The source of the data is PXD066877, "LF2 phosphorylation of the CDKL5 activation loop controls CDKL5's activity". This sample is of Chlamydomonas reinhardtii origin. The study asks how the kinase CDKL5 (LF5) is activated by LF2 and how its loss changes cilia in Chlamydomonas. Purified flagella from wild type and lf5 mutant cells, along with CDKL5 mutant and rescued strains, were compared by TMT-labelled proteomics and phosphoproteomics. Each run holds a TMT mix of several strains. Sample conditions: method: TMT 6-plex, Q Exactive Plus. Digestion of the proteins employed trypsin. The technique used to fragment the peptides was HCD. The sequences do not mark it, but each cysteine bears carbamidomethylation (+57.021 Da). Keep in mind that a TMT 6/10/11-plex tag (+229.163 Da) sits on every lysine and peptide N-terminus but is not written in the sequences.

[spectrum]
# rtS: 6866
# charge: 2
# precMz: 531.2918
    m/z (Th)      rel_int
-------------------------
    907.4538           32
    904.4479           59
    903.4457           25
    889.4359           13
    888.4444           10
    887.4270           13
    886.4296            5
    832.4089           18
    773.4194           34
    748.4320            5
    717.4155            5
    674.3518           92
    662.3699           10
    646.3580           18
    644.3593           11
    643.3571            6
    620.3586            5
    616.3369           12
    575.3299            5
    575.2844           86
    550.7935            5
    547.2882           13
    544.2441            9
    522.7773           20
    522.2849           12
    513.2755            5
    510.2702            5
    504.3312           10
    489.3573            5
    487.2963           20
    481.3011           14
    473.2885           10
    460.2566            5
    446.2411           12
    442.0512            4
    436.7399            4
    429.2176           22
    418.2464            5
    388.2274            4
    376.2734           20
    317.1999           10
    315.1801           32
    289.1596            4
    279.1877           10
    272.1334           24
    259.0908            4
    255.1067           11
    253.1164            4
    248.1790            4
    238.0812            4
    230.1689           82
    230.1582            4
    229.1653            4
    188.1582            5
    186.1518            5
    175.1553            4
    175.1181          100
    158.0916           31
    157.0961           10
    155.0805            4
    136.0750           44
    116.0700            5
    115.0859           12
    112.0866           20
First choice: SEEVVNR
P(correct): 99%
Theoretical neutral mass: 1060.5716 Da
Error: -2.4 ppm
Bonds covered: 6 of 6
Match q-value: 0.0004
Protein: Uncharacterized protein (CHLRE_03g156700v5, A0A2K3DW27)
Protein's organism: Chlamydomonas reinhardtii
Measured neutral mass: 1060.569 Da
Order not fixed by the main ion series: none
Explained peaks: y1+ = 175.1181, b4+ = 674.3518, b3+ = 575.2844, tag ion = 230.1689, b5+ = 773.4194, y1-NH3+ = 158.0916, y2-NH3+ = 272.1334, p-NH3++ = 522.7773, y4+ = 487.2963, imm R-NH3 = 112.0866, a4+ = 646.3580, a3+ = 547.2882, b2+ = 446.2411, p-H2O++ = 522.2849, y5+ = 616.3369, b1+ = 317.1999, a2+ = 418.2464, y3+ = 388.2274, y2+ = 289.1596, int. EE = 259.0908